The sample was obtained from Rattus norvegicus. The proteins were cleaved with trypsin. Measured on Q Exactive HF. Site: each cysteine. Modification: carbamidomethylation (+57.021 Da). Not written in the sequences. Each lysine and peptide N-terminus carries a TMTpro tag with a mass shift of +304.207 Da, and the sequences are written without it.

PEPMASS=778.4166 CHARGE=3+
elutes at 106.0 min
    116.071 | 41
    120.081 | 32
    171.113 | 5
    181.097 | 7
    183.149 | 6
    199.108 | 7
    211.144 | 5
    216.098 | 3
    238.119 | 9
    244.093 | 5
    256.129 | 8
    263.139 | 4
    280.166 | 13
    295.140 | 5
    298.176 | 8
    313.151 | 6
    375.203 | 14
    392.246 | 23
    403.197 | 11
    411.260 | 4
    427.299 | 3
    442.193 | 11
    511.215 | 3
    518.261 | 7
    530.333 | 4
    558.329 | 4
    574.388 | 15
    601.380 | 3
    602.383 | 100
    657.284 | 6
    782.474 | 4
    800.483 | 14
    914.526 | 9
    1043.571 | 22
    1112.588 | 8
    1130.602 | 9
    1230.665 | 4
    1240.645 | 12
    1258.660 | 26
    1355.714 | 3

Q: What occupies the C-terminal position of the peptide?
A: Residue: proline (P).

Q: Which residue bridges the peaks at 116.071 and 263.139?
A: Measured gap 147.068 versus residue mass 147.068: a match to phenylalanine (F).

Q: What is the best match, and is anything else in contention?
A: SPLPTNESQPLSLFPTGFP
Est. probability: 99%
Other candidates: none close

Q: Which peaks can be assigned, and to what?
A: 602.383 b3, 116.071 y1, 120.081 Imm-F, 1258.660 b9, 392.246 b1, 1043.571 b7, 574.388 a3, 800.483 b5, 280.166 internal PLS-H2O, 1240.645 b9-H2O, 403.197 y4-H2O, 442.193 internal PTNE, 1130.602 b8, 914.526 b6, 238.119 internal PTG-H2O, 1112.588 b8-H2O, 298.176 internal PLS, 256.129 internal PTG, 518.261 y5, 181.097 internal PT-H2O, 199.108 internal PT, 183.149 internal PL-CO, 657.284 internal PTNESQ, 313.151 internal PTN, 171.113 internal PT-CO, 244.093 internal NE, 295.140 internal PTN-H2O, 211.144 internal PL, 263.139 y2, 558.329 internal PLSLF, 411.260 internal PLSL, 1230.665 a9, 782.474 b5-H2O, 1355.714 b10, 216.098 internal TN

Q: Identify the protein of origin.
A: BCAS3 microtubule associated cell migration factor (Bcas3, A0A8I6APN6), residues 917 to 935.

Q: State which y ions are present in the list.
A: y1, y2 and y5.

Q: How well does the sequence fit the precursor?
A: Taking 778.4165 as the calculated m/z, the error equals +0.2 ppm.

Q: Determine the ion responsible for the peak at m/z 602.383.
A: Ion b3 is the peak at m/z 602.383: the first 3 residues (SPL), charge 1+.